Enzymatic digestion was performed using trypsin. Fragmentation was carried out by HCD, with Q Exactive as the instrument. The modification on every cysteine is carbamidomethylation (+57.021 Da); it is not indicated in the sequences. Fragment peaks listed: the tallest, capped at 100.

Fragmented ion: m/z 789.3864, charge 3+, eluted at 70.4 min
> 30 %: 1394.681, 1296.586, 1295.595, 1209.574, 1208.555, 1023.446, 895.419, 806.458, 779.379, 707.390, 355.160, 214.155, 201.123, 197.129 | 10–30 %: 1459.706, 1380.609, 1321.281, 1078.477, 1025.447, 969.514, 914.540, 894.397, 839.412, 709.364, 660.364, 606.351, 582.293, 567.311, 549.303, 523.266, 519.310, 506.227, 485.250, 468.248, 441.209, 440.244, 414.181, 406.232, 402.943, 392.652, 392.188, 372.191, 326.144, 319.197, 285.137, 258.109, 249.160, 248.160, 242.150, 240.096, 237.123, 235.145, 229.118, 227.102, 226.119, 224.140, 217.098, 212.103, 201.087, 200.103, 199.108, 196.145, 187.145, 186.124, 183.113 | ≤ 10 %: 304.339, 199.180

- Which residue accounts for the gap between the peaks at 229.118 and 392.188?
  Difference 163.070, in line with tyrosine (Y) (residue mass 163.063).

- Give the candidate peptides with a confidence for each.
  LDYIFHECFATYVTSLSATK
Posterior probability: 0.99

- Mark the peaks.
  248.160: y2, 319.197: y3, 406.232: y4, 519.310: y5, 606.351: y6, 707.390: y7, 806.458: y8, 969.514: y9, 229.118: b2, 392.188: b3, 1078.477: b8, 1296.586: b10, 201.123: a2

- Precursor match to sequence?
  That is an error of +3.1 ppm, since the calculated m/z is 789.3840.

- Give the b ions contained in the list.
  b2, b3, b8 and b10.

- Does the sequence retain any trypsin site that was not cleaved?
  Missed cleavages: none.